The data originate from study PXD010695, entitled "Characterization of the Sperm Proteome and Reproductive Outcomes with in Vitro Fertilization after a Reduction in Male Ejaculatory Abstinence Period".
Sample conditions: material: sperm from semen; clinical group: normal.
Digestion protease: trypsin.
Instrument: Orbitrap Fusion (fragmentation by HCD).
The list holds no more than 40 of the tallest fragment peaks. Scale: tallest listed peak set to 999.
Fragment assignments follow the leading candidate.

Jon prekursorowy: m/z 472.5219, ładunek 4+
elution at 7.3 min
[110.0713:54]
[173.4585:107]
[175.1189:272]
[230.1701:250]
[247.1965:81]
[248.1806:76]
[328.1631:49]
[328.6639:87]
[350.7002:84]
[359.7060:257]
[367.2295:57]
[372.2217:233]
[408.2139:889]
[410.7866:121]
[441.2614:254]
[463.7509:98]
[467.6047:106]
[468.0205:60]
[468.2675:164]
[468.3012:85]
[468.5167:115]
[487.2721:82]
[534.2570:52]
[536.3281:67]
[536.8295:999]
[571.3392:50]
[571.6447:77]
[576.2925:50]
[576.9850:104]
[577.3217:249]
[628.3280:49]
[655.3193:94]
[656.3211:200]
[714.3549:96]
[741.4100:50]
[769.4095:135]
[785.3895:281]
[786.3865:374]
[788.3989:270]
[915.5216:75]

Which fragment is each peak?
410.7866 -> y3^2+, 468.3012 -> y4^2+, 536.8295 -> y5^2+, 467.6047 -> y8^3+, 487.2721 -> b2, 350.7002 -> b4^2+, 408.2139 -> b5^2+, 534.2570 -> b7^2+, 468.0205 -> precursor-18^4+, 468.2675 -> precursor-17^4+, 110.0713 -> imm(H), 230.1701 -> intact tag, 468.5167 -> precursor-17^4+ M+1

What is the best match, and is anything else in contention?
[TMT6plex]-QEGRDHDK[TMT6plex]SK[TMT6plex]
Chance of being right: 0.99

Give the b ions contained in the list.
b2, b4, b5 and b7.

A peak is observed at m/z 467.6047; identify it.
You are looking at y8^3+ at m/z 467.6047, which corresponds to the last 8 residues (GRDHDKSK), charge 3+.

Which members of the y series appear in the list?
y3, y4, y5 and y8.